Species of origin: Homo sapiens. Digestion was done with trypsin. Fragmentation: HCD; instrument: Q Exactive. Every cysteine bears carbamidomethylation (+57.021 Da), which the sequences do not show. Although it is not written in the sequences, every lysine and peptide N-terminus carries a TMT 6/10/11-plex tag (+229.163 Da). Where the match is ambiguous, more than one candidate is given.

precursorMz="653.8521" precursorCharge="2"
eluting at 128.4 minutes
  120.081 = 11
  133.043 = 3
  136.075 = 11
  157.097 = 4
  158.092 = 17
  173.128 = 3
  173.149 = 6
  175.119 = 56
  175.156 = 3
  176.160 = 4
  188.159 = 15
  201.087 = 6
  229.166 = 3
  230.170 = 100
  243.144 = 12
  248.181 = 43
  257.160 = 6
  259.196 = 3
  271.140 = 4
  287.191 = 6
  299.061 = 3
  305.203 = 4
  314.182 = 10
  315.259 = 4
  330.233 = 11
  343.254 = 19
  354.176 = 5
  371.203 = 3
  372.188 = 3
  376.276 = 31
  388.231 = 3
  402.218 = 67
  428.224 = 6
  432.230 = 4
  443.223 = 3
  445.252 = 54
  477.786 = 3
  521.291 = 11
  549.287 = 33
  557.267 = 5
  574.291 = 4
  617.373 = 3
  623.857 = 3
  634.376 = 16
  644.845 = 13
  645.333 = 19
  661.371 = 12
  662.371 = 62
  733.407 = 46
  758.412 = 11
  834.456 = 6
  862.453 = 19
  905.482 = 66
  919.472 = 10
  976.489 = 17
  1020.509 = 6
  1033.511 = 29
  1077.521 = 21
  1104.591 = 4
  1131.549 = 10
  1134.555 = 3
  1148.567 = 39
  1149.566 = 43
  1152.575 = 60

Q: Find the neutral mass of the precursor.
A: The calculation (m/z − 1.00728) × 2 returns 1305.690 Da.

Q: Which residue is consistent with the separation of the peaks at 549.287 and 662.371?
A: A gap of 113.084 fits leucine or isoleucine (L/I), residue mass 113.084.

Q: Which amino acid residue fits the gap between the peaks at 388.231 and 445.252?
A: The interval measures 57.021 and matches glycine (G), residue mass 57.021.

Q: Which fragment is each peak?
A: y1 at 175.119, y4 at 388.231, y5 at 445.252, y6 at 574.291, y7 at 645.333, y8 at 758.412, y9 at 905.482, y10 at 1020.509, b1 at 287.191, b2 at 402.218, b3 at 549.287, b4 at 662.371, b5 at 733.407, b6 at 862.453, b7 at 919.472, b8 at 976.489, b9 at 1033.511, y1-NH3 at 158.092, y2-NH3 at 257.160, y3-NH3 at 314.182, y4-NH3 at 371.203, y5-NH3 at 428.224, y6-NH3 at 557.267, a1 at 259.196, a3 at 521.291, a4 at 634.376, a6 at 834.456, parent-H2O²⁺ at 644.845, GV internal at 157.097, AE internal at 201.087, GGGV internal at 271.140, imm F at 120.081, whole tag at 230.170

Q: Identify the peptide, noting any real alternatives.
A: GDFLAEGGGVR
ID confidence: confident
Other candidates: none

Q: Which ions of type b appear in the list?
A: b1, b2, b3, b4, b5, b6, b7, b8 and b9.